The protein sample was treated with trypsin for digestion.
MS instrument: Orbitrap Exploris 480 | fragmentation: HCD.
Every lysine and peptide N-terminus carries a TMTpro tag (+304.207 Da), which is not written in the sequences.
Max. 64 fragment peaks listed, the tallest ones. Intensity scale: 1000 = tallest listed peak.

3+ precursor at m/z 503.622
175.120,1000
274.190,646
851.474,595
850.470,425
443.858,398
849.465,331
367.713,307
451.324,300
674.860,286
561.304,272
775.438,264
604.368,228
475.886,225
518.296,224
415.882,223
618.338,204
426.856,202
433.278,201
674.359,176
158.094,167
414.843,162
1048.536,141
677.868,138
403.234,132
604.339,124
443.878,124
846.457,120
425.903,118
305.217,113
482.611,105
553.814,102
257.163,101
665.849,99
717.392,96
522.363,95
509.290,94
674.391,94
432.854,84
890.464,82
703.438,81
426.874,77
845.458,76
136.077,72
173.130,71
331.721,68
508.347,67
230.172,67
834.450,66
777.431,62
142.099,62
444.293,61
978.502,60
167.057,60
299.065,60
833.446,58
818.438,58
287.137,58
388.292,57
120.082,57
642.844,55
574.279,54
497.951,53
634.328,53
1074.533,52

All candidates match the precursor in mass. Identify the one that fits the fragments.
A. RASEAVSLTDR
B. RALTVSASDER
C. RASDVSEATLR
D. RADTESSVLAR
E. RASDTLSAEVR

E
Matched b and y ion counts: 3 for A, 2 for B, 5 for C, 2 for D and 12 for E.

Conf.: 0.99
Assignments:
- 175.12: y1+
- 274.19: y2+
- 367.71: b4++
- 561.30: y5+
- 775.44: y7+
- 518.30: b7++
- 618.34: b9++
- 158.09: y1-NH3+
- 1048.54: y10+
- 403.23: y3+
- 305.22: whole tag
- 553.81: b8++
- 257.16: y2-NH3+
- 717.39: b4-NH3+
- 509.29: b7-H2O++
- 674.39: y6+
- 890.46: y8+
- 818.44: b5-NH3+
- 497.95: precursor-NH3+++